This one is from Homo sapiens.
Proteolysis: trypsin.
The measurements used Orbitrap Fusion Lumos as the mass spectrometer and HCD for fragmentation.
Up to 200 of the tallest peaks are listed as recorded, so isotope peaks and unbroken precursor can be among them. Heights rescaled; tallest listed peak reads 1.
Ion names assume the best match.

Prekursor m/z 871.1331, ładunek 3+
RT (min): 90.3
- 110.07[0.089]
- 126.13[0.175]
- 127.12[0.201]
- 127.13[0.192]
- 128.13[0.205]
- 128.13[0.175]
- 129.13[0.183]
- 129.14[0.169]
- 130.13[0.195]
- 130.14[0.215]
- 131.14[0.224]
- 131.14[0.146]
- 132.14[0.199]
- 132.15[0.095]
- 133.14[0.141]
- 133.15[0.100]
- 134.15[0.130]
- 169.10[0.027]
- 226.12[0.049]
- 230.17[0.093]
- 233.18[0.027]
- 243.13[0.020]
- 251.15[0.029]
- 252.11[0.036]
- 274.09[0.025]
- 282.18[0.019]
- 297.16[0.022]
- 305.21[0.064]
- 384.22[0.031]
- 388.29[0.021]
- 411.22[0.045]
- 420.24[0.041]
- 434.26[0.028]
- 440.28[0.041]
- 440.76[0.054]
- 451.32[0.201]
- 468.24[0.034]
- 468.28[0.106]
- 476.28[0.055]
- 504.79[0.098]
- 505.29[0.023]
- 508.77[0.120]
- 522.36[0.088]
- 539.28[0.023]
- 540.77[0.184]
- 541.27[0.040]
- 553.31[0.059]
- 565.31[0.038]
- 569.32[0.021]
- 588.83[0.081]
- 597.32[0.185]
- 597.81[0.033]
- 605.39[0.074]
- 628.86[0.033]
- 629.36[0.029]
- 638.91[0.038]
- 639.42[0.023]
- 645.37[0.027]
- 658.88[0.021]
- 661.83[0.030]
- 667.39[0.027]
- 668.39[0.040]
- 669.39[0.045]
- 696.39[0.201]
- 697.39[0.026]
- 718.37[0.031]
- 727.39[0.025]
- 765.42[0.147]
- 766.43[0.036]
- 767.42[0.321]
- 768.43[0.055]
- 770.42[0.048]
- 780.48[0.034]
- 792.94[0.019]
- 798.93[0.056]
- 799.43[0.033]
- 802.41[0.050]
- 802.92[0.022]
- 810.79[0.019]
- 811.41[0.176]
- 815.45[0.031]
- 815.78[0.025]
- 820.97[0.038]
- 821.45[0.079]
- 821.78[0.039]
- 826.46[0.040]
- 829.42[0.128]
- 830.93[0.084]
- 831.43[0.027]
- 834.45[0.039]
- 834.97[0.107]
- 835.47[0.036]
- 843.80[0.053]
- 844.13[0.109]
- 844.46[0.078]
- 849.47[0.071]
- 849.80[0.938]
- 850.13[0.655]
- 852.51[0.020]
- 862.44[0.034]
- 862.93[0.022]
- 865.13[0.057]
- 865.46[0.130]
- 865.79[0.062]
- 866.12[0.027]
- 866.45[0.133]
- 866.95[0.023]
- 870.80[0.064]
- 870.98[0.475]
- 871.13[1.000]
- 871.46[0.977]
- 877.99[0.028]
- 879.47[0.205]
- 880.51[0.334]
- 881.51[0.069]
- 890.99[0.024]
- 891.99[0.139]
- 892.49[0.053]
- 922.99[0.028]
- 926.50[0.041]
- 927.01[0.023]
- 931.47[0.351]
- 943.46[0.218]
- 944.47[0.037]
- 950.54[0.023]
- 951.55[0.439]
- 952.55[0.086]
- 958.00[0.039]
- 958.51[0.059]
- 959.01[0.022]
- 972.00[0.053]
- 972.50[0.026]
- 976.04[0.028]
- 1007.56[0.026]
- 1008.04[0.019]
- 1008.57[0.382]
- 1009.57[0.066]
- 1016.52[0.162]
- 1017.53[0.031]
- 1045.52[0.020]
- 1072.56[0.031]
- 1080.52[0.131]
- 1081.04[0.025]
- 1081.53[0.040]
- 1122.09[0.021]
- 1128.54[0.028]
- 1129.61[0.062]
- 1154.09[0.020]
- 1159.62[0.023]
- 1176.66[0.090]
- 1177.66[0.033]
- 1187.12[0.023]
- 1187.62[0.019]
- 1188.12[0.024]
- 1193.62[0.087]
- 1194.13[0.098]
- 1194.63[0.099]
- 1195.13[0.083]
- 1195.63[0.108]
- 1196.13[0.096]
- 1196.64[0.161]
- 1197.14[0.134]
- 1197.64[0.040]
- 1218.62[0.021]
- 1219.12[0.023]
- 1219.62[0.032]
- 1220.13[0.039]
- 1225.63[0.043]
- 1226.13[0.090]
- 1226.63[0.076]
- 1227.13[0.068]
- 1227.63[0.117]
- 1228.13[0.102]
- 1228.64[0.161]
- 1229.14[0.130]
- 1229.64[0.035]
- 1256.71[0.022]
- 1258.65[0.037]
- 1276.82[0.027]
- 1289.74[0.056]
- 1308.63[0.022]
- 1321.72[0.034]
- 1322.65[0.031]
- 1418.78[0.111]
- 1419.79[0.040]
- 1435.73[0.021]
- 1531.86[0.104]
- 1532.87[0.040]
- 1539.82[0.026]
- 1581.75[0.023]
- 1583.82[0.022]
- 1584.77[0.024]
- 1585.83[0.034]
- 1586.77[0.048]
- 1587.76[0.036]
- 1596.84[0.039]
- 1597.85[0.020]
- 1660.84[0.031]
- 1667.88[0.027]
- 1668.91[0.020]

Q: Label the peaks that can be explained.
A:
110.07,Imm-H
126.13,reporter ion
127.12,reporter ion
127.13,reporter ion
128.13,reporter ion
128.13,reporter ion
129.13,reporter ion
129.14,reporter ion
130.13,reporter ion
130.14,reporter ion
131.14,reporter ion
131.14,reporter ion
132.14,reporter ion
132.15,reporter ion
133.14,reporter ion
133.15,reporter ion
134.15,reporter ion
169.10,int(PA)
226.12,int(AGP)
243.13,int(LE)
251.15,int(LH)
252.11,int(HN)
282.18,int(PAL)
297.16,int(AGPA)
305.21,cleaved tag
411.22,int(PALE)
440.28,a1
451.32,y1
468.28,b1
508.77,y6-CH4SO(2+)
522.36,y2
540.77,y6(2+)
541.27,y6(2+) M+1
569.32,a2
597.32,b2
605.39,y3-CH4SO
661.83,y8(2+)
668.39,a3
669.39,y3
696.39,b3
697.39,b3 M+1
718.37,y9(2+)
765.42,y4-CH4SO
766.43,y4-CH4SO M+1
767.42,b4
768.43,b4 M+1
770.42,y11-CH4SO(2+)
798.93,y12-CH4SO(2+)
799.43,y12-CH4SO(2+) M+1
802.41,y11(2+)
802.92,y11(2+) M+1
811.41,y4-H2O
829.42,y4
830.93,y12(2+)
831.43,y12(2+) M+1
834.45,y13-CH4SO(2+)
834.97,b13(2+)
835.47,b13(2+) M+1
849.80,p-CH4SO(3+)
850.13,p-CH4SO(3+) M+1
852.51,a5
865.13,p-H2O(3+)
865.46,p-NH3(3+)
865.79,p-NH3(3+) M+1
866.12,p-NH3(3+) M+2
866.45,y13(2+)
866.95,y13(2+) M+1
871.13,p(3+)
879.47,y5-CH4SO
880.51,b5
881.51,b5 M+1
890.99,y14-CH4SO(2+)
891.99,b14(2+)
892.49,b14(2+) M+1
922.99,y14(2+)
926.50,y15-CH4SO(2+)
927.01,y15-CH4SO(2+) M+1
943.46,y5
944.47,y5 M+1
951.55,b6
952.55,b6 M+1
958.51,y15(2+)
959.01,y15(2+) M+1
972.00,b15(2+)
972.50,b15(2+) M+1
976.04,y16-CH4SO(2+)
1008.04,y16(2+)
1008.57,b7
1009.57,b7 M+1
1016.52,y6-CH4SO
1017.53,y6-CH4SO M+1
1045.52,b16(2+)
1072.56,y17(2+)
1080.52,y6
1081.04,b17(2+)
1081.53,b17(2+) M+1
1129.61,y7-CH4SO
1176.66,b9
1177.66,b9 M+1
1193.62,y7
1194.63,y7 M+1
1195.63,y7 M+2
1258.65,y8-CH4SO
1289.74,b10
1322.65,y8
1418.78,b11
1419.79,b11 M+1
1435.73,y9
1531.86,b12
1532.87,b12 M+1
1539.82,y11-CH4SO
1585.83,y11-H2O
1596.84,y12-CH4SO
1597.85,y12-CH4SO M+1
1660.84,y12
1667.88,y13-CH4SO

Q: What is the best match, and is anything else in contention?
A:
1) (+304.21)-YEVALAGPALELHNC(+57.02)M(+15.99)AK(+304.21) [secure, 99%]

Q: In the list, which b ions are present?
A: b1, b2, b3, b4, b5, b6, b7, b9, b10, b11, b12, b13, b14, b15, b16 and b17.

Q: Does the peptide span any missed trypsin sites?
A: None present.

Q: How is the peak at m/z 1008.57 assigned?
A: The peak at m/z 1008.57 comes from b7, that is, the first 7 residues (YEVALAG), charge 1+.